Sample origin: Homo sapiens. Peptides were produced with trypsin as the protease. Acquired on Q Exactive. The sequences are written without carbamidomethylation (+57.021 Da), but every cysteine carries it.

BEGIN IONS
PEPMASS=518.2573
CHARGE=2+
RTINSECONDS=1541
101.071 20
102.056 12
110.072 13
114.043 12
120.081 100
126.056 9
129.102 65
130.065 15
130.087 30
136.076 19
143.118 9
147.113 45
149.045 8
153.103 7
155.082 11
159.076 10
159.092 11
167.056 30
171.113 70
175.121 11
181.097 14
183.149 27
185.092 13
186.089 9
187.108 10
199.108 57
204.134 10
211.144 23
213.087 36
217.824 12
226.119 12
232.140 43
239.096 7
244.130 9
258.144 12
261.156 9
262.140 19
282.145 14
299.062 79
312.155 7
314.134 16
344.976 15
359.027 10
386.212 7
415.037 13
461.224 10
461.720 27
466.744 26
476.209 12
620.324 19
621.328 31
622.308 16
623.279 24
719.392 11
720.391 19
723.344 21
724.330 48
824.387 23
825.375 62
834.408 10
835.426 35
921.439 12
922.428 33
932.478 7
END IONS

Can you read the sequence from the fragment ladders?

Converting the precursor at m/z 518.2573 (2+) to neutral mass gives 1034.500 Da.

The y ions, taken from the C-terminus, build up from water plus a proton (19.018):
y1 175.121: +156.103 = R
y2 232.140: +57.019 = G
y4 476.209: +244.069 = a gap, perhaps D + E, or M(+15.99) + P
y5 623.279: +147.070 = F
y6 724.330: +101.051 = T
y7 825.375: +101.045 = T
y8 922.428: +97.053 = P
Beyond the last y ion, up to the whole peptide (MH+): 113.08 = L/I

These steps get as far as LPTTF{244.069}GR, leaving the gaps open. L = Leu or Ile.

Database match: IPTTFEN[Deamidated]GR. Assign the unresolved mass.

EN[Deamidated] weighs 244.070, for the gap of 244.069.
Its calculated mass is 1034.503 Da, and the precursor gives 1034.500.

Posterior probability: 99%
Fragment annotation: 175.121 [y1], 232.140 [y2], 476.209 [y4], 623.279 [y5], 724.330 [y6], 825.375 [y7], 922.428 [y8], 461.720 [y8^2+], 211.144 [b2], 183.149 [a2], 102.056 [imm(E)], 120.081 [imm(F)]